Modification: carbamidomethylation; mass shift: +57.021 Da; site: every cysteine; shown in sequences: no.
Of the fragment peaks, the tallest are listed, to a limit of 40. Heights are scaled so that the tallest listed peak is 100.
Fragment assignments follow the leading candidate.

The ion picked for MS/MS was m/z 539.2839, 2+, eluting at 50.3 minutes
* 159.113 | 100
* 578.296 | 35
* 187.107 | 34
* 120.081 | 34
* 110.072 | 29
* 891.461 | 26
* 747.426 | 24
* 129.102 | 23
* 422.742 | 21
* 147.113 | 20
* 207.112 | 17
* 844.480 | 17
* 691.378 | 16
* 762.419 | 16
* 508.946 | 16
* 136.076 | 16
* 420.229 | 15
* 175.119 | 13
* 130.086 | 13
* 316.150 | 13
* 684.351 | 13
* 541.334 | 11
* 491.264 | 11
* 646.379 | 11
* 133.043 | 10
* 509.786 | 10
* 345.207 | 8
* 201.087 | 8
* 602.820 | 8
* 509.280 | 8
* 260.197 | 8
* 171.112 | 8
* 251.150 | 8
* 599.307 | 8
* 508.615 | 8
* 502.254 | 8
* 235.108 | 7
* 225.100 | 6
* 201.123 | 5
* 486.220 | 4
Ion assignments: 147.113 y1, 260.197 y2, 420.229 y3, 491.264 y4, 578.296 y5, 691.378 y6, 762.419 y7, 891.461 y8, 187.107 b2, 316.150 b3, 129.102 y1-H2O, 130.086 y1-NH3, 159.113 a2, 201.087 EA internal, 201.123 IS internal, 133.043 Imm-C(cam)
Assignment: SVEAISACLK 99%
Formula: C45H80N12O16S
Monoisotopic mass: 1076.5536 Da
Bond coverage: 8 of 9
Protein match: Pyruvate kinase (A0A3Q7IMV7)
Species: Solanum lycopersicum
Observed mass: 1076.553 Da
Residues whose order the peaks leave open: S1-V2

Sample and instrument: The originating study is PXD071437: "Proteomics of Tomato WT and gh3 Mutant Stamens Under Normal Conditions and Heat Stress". This one is from Solanum lycopersicum. Sample conditions: strain: Micro-Tom; material: stamens from 10 mm floral buds. Protease for the digest: trypsin. Recorded on Q Exactive.